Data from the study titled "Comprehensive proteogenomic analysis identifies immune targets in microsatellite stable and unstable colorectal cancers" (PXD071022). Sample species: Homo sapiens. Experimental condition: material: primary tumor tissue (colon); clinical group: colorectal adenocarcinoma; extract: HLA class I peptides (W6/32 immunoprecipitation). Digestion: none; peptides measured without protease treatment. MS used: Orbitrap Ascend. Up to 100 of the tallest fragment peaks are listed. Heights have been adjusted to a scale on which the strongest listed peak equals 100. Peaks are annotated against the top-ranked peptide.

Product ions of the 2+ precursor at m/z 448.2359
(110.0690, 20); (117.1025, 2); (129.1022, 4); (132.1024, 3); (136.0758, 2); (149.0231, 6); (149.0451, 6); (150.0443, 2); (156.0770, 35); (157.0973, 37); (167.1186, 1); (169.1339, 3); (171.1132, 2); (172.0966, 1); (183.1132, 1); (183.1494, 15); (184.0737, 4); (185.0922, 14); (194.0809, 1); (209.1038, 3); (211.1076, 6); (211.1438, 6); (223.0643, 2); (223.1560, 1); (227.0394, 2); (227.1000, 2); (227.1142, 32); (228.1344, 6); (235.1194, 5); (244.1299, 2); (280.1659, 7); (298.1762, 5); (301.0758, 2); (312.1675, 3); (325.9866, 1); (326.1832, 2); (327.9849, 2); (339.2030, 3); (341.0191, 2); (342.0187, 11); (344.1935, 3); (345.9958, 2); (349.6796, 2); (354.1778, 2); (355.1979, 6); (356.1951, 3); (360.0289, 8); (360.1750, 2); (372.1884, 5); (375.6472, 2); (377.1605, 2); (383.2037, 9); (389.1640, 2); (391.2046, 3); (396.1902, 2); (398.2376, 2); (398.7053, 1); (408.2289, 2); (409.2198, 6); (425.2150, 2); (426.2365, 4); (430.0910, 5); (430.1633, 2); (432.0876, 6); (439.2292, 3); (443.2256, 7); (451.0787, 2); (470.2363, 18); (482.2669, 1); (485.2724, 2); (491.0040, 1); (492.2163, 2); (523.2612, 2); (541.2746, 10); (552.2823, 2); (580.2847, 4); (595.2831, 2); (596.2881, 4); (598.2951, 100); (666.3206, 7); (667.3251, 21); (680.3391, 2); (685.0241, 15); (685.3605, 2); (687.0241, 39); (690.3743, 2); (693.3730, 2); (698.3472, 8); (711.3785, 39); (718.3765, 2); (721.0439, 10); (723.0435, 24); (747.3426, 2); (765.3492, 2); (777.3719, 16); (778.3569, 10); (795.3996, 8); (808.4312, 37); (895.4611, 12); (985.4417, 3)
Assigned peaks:
  156.0770 y1
  227.1142 y2
  326.1832 y3
  383.2037 y4
  470.2363 y5
  541.2746 y6
  598.2951 y7
  711.3785 y8
  356.1951 y8(2+)
  808.4312 y9
  185.0922 b2
  298.1762 b3
  355.1979 b4
  426.2365 b5
  209.1038 y2-H2O
  523.2612 y6-H2O
  580.2847 y7-H2O
  693.3730 y8-H2O
  280.1659 b3-H2O
  408.2289 b5-H2O
  552.2823 b7-H2O
  157.0973 a2
  398.2376 a5
  439.2292 precursor-H2O(2+)
  895.4611 precursor
  171.1132 int IG
  183.1494 int PI-CO
  211.1438 int PI
  244.1299 int SGV
  339.2030 int PIGA
Likeliest peptide: SPIGASGVAH, almost certain
Modifications: none; Error: +1.5 ppm; Share of listed intensity explained: 54%; Backbone bonds with an ion: 9 of 9; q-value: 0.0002; Source protein: Ubiquitin conjugation factor E4 B (UBE4B, O95155); Position in protein: 65-74; Taxon: Homo sapiens
Further peaks fit a co-eluting peptide: VQADAPHGV (2+), giving b2 228.1344, y3 312.1675, y4 409.2198, y6 595.2831, y7 666.3206